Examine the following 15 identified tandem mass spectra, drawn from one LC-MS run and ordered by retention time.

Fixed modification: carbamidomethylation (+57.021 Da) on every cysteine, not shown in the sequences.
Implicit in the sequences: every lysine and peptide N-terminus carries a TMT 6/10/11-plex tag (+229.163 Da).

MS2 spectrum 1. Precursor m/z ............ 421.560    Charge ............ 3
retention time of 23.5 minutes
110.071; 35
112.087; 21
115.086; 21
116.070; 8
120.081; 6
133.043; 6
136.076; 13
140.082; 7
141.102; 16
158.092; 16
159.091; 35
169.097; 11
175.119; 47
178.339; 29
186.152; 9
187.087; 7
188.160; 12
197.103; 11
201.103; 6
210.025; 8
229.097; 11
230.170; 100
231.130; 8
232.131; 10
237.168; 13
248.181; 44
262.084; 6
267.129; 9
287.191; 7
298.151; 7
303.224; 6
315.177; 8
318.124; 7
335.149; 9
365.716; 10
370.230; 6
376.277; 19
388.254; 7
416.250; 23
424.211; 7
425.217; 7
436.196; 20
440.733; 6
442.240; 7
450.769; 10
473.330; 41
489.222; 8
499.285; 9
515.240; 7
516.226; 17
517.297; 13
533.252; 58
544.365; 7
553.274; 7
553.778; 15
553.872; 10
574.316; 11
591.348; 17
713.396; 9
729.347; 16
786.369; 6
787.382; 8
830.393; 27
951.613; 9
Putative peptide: WTGRPTCR
Probability: 99%
Intensity explained: 50%
Bonds covered: 7 of 7
Matched peaks: [(112.087, "imm R-NH3"), (133.043, "imm C(cam)"), (158.092, "y1-NH3"), (159.091, "imm W"), (175.119, "y1"), (230.170, "tag ion"), (267.129, "y4++"), (315.177, "TGR internal"), (318.124, "y2-NH3"), (335.149, "y2"), (365.716, "b4++"), (388.254, "a1"), (416.250, "b1"), (424.211, "y7++"), (436.196, "y3"), (499.285, "b2-H2O"), (515.240, "y4-H2O"), (516.226, "y4-NH3"), (517.297, "b2"), (533.252, "y4"), (574.316, "b3"), (713.396, "b4-NH3"), (729.347, "y6-NH3"), (830.393, "y7-NH3")]

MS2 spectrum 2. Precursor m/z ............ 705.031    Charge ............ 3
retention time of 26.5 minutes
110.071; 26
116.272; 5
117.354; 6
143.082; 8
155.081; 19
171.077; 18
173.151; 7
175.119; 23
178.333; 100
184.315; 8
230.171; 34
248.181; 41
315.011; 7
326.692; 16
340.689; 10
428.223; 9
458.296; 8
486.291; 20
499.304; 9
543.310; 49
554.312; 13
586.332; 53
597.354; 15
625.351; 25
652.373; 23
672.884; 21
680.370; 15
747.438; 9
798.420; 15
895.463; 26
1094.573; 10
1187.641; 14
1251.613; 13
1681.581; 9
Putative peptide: GAGAGHPGAGGAQPPDSPAGVR
Probability: 90%
Intensity explained: 47%
Bonds covered: 9 of 21
Matched peaks: [(110.071, "imm H"), (175.119, "y1"), (230.171, "tag ion"), (340.689, "b6++"), (458.296, "a4"), (486.291, "b4"), (499.304, "y5"), (543.310, "b5"), (586.332, "y6"), (652.373, "a6"), (680.370, "b6"), (798.420, "y8"), (895.463, "y9"), (1094.573, "y11")]

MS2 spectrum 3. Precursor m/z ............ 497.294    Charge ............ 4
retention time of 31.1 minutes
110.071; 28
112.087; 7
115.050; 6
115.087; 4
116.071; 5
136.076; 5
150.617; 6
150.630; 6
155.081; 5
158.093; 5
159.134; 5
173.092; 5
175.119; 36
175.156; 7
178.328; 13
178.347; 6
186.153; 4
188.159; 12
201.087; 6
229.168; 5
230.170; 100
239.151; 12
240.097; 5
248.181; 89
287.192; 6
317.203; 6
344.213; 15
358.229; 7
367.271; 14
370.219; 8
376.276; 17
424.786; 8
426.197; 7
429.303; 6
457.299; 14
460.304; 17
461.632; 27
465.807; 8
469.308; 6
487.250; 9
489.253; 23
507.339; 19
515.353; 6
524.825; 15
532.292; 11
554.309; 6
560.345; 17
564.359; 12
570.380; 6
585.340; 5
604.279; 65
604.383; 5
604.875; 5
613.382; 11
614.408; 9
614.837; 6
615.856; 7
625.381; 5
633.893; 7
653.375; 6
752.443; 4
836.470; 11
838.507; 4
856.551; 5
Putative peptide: SGDDVRNPSVVVKR
Probability: 90%
Intensity explained: 40%
Bonds covered: 6 of 13
Matched peaks: [(112.087, "imm R-NH3"), (158.093, "y1-NH3"), (175.119, "y1"), (230.170, "tag ion"), (317.203, "b1"), (370.219, "VRN internal"), (461.632, "y10+++"), (487.250, "b7++"), (489.253, "b3"), (507.339, "y7++"), (515.353, "y2-NH3"), (564.359, "y8++"), (604.279, "b4"), (633.893, "y9-NH3++")]

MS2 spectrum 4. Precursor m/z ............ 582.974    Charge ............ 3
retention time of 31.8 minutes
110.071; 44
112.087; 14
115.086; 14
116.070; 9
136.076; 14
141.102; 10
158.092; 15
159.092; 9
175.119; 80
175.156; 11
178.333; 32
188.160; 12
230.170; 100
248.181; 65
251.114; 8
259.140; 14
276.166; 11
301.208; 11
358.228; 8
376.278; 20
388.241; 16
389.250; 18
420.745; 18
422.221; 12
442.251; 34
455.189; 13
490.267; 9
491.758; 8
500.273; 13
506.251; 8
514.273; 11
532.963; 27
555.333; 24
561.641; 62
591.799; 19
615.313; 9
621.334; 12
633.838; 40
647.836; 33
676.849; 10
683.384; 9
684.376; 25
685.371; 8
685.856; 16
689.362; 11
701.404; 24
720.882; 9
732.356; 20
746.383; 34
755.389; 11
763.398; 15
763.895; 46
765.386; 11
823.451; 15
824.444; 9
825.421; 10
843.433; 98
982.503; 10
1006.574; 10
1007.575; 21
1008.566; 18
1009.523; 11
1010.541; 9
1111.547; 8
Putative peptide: M(+15.99)ELERPGGNEITR
Probability: 99%
Intensity explained: 49%
Bonds covered: 10 of 12
Matched peaks: [(112.087, "imm R-NH3"), (158.092, "y1-NH3"), (175.119, "y1"), (230.170, "tag ion"), (259.140, "y2-NH3"), (276.166, "y2"), (389.250, "y3"), (422.221, "y8++"), (442.251, "b2-CH4SO"), (455.189, "PGGNE internal"), (491.758, "y9-NH3++"), (500.273, "y9++"), (506.251, "b2"), (555.333, "b3-CH4SO"), (561.641, "p-CH4SO+++"), (615.313, "b9++"), (621.334, "y11++"), (676.849, "y12-H2O++"), (684.376, "b4-CH4SO"), (685.856, "y12++"), (689.362, "y6"), (746.383, "y7"), (825.421, "y8-H2O"), (843.433, "y8"), (982.503, "y9-NH3"), (1111.547, "y10-NH3")]

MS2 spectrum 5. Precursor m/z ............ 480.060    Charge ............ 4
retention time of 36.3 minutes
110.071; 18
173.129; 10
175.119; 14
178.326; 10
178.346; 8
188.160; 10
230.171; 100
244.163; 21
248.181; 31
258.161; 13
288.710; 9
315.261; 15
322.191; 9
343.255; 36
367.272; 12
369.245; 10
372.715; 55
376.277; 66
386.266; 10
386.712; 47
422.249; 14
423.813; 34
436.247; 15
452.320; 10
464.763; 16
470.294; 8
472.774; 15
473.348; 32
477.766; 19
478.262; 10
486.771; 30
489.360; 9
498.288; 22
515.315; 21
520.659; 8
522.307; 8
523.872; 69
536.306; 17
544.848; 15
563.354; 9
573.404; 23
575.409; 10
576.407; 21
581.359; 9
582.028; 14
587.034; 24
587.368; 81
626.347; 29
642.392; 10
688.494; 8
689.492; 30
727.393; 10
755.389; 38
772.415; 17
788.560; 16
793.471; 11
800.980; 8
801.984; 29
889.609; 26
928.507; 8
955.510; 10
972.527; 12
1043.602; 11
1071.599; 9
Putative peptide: REQEVTVLKK
Probability: 99%
Intensity explained: 49%
Bonds covered: 8 of 9
Matched peaks: [(230.171, "tag ion"), (258.161, "b2++"), (322.191, "b3++"), (367.272, "y2++"), (376.277, "y1"), (386.712, "b4++"), (423.813, "y3++"), (436.247, "b5++"), (473.348, "y4++"), (477.766, "b6-H2O++"), (478.262, "b6-NH3++"), (486.771, "b6++"), (498.288, "b2-NH3"), (515.315, "b2"), (523.872, "y5++"), (536.306, "b7++"), (573.404, "y6++"), (626.347, "b3-NH3"), (755.389, "b4-NH3"), (772.415, "b4"), (955.510, "b6-NH3"), (972.527, "b6"), (1043.602, "a7"), (1071.599, "b7")]

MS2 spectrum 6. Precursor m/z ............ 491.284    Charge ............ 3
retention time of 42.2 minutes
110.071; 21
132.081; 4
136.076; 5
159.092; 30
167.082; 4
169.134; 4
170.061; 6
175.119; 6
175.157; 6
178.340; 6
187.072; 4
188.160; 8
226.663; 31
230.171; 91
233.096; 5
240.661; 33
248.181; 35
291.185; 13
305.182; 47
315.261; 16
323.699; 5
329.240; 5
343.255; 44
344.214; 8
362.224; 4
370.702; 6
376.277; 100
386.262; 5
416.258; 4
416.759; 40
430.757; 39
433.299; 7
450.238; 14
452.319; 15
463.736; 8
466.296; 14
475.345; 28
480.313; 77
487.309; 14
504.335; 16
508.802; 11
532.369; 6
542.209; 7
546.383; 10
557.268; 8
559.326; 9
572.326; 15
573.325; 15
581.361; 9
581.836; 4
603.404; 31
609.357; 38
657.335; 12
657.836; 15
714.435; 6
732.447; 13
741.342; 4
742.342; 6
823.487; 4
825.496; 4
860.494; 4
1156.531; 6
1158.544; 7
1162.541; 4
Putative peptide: LHEMEGAVK
Probability: 99%
Intensity explained: 55%
Bonds covered: 8 of 8
Matched peaks: [(110.071, "imm H"), (187.072, "EG internal"), (230.171, "tag ion"), (240.661, "b2++"), (305.182, "b3++"), (315.261, "a1"), (343.255, "b1"), (370.702, "b4++"), (376.277, "y1"), (452.319, "a2"), (463.736, "b6++"), (475.345, "y2"), (480.313, "b2"), (546.383, "y3"), (581.361, "a3"), (603.404, "y4"), (609.357, "b3"), (714.435, "y5-H2O"), (732.447, "y5")]

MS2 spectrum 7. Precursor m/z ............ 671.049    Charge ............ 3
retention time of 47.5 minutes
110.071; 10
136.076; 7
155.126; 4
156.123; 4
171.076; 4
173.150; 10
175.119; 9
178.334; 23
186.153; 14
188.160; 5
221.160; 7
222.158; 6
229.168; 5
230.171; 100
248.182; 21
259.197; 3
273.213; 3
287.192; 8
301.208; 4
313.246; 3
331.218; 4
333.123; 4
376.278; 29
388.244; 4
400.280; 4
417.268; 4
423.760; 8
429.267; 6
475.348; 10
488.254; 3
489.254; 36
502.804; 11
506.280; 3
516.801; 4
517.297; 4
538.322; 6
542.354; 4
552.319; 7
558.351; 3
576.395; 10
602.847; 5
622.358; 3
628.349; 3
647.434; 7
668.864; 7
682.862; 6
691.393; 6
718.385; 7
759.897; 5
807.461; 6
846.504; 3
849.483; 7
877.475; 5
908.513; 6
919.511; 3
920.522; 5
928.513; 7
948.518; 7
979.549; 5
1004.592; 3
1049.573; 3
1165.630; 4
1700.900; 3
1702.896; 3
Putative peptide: GSDKWATCATVK
Probability: 99%
Intensity explained: 51%
Bonds covered: 10 of 11
Matched peaks: [(230.171, "tag ion"), (259.197, "a1"), (287.192, "b1"), (333.123, "ATC internal"), (376.278, "y1"), (423.760, "b4++"), (475.348, "y2"), (489.254, "b3"), (516.801, "b5++"), (552.319, "b6++"), (576.395, "y3"), (602.847, "b7++"), (647.434, "y4"), (682.862, "b8++"), (718.385, "b9++"), (759.897, "b10-H2O++"), (807.461, "y5"), (846.504, "b4"), (908.513, "y6"), (979.549, "y7"), (1165.630, "y8")]

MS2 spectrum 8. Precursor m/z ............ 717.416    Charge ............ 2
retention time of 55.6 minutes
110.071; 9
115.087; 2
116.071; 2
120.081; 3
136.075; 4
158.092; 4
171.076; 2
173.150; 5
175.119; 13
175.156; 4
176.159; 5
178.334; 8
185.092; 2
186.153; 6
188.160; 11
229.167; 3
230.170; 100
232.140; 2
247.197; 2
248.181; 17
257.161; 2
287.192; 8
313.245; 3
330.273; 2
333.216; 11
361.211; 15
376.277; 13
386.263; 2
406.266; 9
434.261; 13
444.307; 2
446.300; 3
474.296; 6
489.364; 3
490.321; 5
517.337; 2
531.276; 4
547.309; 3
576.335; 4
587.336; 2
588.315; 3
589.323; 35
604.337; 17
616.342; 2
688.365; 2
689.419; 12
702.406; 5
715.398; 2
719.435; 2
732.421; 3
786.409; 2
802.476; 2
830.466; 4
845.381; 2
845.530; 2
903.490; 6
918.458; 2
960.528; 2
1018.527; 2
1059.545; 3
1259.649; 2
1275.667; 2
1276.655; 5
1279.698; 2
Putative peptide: MLDLQNNK
Probability: 99%
Intensity explained: 48%
Bonds covered: 7 of 7
Matched peaks: [(230.170, "tag ion"), (333.216, "a1"), (361.211, "b1"), (376.277, "y1"), (446.300, "a2"), (474.296, "b2"), (490.321, "y2"), (587.336, "y3-NH3"), (589.323, "b3"), (702.406, "b4"), (715.398, "y4-NH3"), (732.421, "y4"), (802.476, "a5"), (830.466, "b5"), (960.528, "y6")]

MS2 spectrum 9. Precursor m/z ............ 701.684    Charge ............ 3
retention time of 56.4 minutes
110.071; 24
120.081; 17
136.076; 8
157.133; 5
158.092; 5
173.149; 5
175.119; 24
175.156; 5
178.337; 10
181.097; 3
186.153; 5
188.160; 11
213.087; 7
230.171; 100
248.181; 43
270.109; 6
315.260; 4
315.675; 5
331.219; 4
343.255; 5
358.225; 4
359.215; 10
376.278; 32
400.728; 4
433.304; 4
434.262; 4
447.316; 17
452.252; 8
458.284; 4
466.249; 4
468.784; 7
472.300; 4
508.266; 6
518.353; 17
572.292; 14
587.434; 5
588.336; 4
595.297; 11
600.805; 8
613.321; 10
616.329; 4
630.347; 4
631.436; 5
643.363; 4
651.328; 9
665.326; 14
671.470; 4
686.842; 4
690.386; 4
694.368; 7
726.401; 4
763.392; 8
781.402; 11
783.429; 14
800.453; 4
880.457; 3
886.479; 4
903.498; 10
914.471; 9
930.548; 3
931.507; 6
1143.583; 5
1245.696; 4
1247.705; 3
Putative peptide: YDSVSVFNGAVSDDSRR
Probability: 90%
Intensity explained: 33%
Bonds covered: 7 of 16
Matched peaks: [(120.081, "imm F"), (136.076, "imm Y"), (158.092, "y1-NH3"), (175.119, "y1"), (230.171, "tag ion"), (331.219, "y2"), (508.266, "b2"), (595.297, "b3"), (694.368, "b4"), (763.392, "b5-H2O"), (781.402, "b5"), (880.457, "b6")]

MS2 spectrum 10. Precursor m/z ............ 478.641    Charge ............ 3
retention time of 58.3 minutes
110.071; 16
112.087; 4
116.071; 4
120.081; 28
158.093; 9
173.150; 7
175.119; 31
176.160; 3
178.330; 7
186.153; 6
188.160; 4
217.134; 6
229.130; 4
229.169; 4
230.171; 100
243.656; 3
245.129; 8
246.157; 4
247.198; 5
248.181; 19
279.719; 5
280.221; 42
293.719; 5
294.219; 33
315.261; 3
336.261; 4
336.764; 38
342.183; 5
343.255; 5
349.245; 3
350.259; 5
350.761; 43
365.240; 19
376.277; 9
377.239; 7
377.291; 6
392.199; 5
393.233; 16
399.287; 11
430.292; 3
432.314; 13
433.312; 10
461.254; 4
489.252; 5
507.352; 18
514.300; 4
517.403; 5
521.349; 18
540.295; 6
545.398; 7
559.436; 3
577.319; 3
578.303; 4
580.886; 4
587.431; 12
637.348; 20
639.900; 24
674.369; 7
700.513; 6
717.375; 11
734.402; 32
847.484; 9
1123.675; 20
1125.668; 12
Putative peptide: KLPPFFAR
Probability: 99%
Intensity explained: 50%
Bonds covered: 7 of 7
Matched peaks: [(112.087, "imm R-NH3"), (120.081, "imm F"), (158.093, "y1-NH3"), (175.119, "y1"), (229.130, "y2-NH3"), (230.171, "tag ion"), (246.157, "y2"), (294.219, "b1++"), (342.183, "PPF internal"), (350.761, "b2++"), (392.199, "PFF internal"), (399.287, "b3++"), (489.252, "PPFF internal"), (521.349, "b5++"), (540.295, "y4"), (559.436, "a1"), (587.431, "b1"), (637.348, "y5"), (700.513, "b2"), (717.375, "y6-NH3"), (734.402, "y6"), (847.484, "y7")]

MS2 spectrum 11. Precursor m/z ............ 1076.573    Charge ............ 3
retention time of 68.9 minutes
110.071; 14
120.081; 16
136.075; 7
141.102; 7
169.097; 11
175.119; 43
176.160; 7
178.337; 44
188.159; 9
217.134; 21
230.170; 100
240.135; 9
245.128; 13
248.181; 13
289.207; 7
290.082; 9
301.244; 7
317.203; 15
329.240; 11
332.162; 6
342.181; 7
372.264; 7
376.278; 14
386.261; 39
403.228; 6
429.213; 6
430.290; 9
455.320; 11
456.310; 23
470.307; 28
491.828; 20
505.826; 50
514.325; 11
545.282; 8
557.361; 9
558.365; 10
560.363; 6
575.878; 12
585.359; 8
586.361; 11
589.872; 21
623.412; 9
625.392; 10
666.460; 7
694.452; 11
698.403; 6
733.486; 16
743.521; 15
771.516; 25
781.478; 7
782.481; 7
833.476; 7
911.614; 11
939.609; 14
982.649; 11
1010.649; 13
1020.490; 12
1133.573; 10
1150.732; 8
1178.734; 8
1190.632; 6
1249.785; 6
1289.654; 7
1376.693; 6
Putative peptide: SPKPAAPAAPPFSSSSGVLGTGLCELDR
Probability: 90%
Intensity explained: 57%
Bonds covered: 12 of 27
Matched peaks: [(120.081, "imm F"), (175.119, "y1"), (230.170, "tag ion"), (240.135, "PAA internal"), (289.207, "a1"), (317.203, "b1"), (332.162, "PFS internal"), (342.181, "PPF internal"), (386.261, "b3++"), (403.228, "y3"), (429.213, "PPFS internal"), (470.307, "b5++"), (505.826, "b6++"), (589.872, "b8++"), (623.412, "PKPA internal"), (625.392, "b9++"), (694.452, "PKPAA internal"), (743.521, "a3"), (771.516, "b3"), (911.614, "a5"), (939.609, "b5"), (982.649, "a6"), (1010.649, "b6"), (1020.490, "y9"), (1133.573, "y10"), (1178.734, "b8"), (1249.785, "b9"), (1289.654, "y12"), (1376.693, "y13")]

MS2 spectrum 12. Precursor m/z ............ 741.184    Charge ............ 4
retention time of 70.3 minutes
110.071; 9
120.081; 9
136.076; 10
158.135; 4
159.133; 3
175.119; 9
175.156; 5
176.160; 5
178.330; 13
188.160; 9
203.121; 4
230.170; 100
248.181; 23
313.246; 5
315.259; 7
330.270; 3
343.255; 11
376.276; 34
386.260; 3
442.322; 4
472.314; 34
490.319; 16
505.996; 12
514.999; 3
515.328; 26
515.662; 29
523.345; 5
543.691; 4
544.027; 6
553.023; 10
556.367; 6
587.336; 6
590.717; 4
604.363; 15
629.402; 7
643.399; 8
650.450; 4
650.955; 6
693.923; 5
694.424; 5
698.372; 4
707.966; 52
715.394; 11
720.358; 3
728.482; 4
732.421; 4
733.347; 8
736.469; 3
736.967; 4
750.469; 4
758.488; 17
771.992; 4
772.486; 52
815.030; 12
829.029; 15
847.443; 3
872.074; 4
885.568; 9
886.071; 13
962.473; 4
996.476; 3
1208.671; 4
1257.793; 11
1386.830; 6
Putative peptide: IKKLEDEILVMDDQNNK
Probability: 99%
Intensity explained: 63%
Bonds covered: 12 of 16
Matched peaks: [(230.170, "tag ion"), (315.259, "a1"), (343.255, "b1"), (376.276, "y1"), (472.314, "b6+++"), (490.319, "y2"), (515.328, "b7+++"), (515.662, "b7+++ iso1"), (553.023, "b8+++"), (587.336, "y3-NH3"), (590.717, "b9+++"), (604.363, "y3"), (650.450, "b5++"), (650.955, "b5++ iso1"), (707.966, "b6++"), (715.394, "y4-NH3"), (732.421, "y4"), (772.486, "b7++"), (829.029, "b8++"), (847.443, "y5"), (885.568, "b9++"), (886.071, "b9++ iso1"), (962.473, "y6")]

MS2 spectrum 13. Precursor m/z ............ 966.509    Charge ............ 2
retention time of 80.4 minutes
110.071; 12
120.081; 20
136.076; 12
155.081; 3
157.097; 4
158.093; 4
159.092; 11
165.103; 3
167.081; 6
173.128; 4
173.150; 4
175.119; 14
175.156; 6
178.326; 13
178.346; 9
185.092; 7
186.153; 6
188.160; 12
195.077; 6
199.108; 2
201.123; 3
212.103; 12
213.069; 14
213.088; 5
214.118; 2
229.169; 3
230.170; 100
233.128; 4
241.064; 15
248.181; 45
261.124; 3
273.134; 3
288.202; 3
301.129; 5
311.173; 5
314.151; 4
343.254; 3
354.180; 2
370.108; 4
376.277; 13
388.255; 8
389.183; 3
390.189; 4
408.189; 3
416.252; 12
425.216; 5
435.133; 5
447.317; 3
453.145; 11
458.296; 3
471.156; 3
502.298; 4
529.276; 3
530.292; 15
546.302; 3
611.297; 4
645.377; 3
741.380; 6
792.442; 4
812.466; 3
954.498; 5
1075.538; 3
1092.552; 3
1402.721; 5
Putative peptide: WNPNVNWFVGGGSIR
Probability: 99%
Intensity explained: 46%
Bonds covered: 10 of 14
Matched peaks: [(120.081, "imm F"), (158.093, "y1-NH3"), (159.092, "imm W"), (175.119, "y1"), (214.118, "VGG internal"), (230.170, "tag ion"), (288.202, "y2"), (311.173, "PNV internal"), (388.255, "a1"), (416.252, "b1"), (425.216, "NPNV internal"), (502.298, "a2"), (529.276, "y6-NH3"), (530.292, "b2"), (546.302, "y6"), (611.297, "PNVNW internal"), (645.377, "y7"), (741.380, "b4"), (792.442, "y8"), (954.498, "b6"), (1075.538, "y10-NH3"), (1092.552, "y10"), (1402.721, "y13")]

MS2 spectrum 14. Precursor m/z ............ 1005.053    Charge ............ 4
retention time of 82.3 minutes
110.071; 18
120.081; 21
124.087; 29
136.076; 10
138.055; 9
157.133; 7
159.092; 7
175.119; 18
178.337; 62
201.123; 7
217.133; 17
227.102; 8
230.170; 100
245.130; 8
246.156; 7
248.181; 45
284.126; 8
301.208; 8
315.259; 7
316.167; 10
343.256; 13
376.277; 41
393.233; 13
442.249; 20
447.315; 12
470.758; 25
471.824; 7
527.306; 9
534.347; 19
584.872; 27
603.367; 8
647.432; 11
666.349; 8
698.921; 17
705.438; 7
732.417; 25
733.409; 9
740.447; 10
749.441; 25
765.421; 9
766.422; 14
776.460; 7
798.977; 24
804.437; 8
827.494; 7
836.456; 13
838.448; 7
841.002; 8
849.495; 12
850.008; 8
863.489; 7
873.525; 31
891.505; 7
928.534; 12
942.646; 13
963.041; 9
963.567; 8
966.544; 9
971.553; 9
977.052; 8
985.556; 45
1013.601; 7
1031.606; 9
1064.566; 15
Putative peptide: IIEKPEPMTVTTGNPFALECVVTGTPELSAK
Probability: 99%
Intensity explained: 46%
Bonds covered: 15 of 30
Matched peaks: [(120.081, "imm F"), (230.170, "tag ion"), (315.259, "a1"), (316.167, "PFA internal"), (343.256, "b1"), (376.277, "y1"), (447.315, "y2"), (471.824, "b4++"), (534.347, "y3"), (584.872, "b6++"), (647.432, "y4"), (698.921, "b8++"), (749.441, "b9++"), (798.977, "b10++"), (849.495, "b11++"), (873.525, "y6"), (891.505, "b12-NH3++"), (928.534, "b13++"), (942.646, "b4"), (977.052, "b14-NH3++"), (985.556, "b14++"), (1031.606, "y8")]

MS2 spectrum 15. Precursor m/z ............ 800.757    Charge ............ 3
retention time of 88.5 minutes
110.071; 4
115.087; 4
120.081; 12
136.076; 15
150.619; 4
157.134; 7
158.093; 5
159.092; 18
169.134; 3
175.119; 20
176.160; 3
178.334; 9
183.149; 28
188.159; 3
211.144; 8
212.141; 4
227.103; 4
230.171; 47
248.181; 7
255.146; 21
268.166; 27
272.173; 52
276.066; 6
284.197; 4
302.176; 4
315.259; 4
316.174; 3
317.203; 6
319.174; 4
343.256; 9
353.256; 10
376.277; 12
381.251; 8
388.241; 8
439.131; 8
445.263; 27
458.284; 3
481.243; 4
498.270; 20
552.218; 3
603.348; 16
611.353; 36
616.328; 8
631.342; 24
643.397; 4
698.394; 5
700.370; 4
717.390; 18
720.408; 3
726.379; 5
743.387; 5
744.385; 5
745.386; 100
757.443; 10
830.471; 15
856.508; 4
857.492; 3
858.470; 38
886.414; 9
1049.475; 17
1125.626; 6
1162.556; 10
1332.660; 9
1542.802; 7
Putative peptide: SAGWNIPIGLLYCDLPEPR
Probability: 99%
Intensity explained: 80%
Bonds covered: 16 of 18
Matched peaks: [(136.076, "imm Y"), (158.093, "y1-NH3"), (159.092, "imm W"), (175.119, "y1"), (183.149, "IP-CO internal"), (211.144, "IP internal"), (227.103, "PE internal"), (230.171, "tag ion"), (255.146, "y2-NH3"), (268.166, "PIG internal"), (272.173, "y2"), (276.066, "CD internal"), (284.197, "IGL internal"), (317.203, "b1"), (381.251, "IPIG internal"), (388.241, "b2"), (439.131, "YCD internal"), (445.263, "b3"), (481.243, "y4-NH3"), (498.270, "y4"), (552.218, "LYCD internal"), (603.348, "a4"), (611.353, "y5"), (631.342, "b4"), (717.390, "a5"), (726.379, "y6"), (745.386, "b5"), (830.471, "a6"), (858.470, "b6"), (886.414, "y7"), (1049.475, "y8"), (1125.626, "b9"), (1162.556, "y9"), (1332.660, "y11"), (1542.802, "y13")]

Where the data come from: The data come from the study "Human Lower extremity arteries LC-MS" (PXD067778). The sample was prepared from Homo sapiens. The study screens proteins in lower extremity arteries from patients with type 2 diabetes and from non-diabetic controls to find therapeutic targets for diabetic vascular complications. Three diabetic and three control artery samples, obtained at amputation, were labelled with a 6-plex TMT and measured together in repeated injections. Lower extremity artery tissue from amputations; proteins digested and TMT6-labelled, pooled, analysed by LC-MS/MS on a TripleTOF 5600 with a 95 min gradient, two repeat injections. Sample details: material: lower extremity artery. Proteolysis was carried out with trypsin. Which instrument and fragmentation? TripleTOF 5600 and HCD.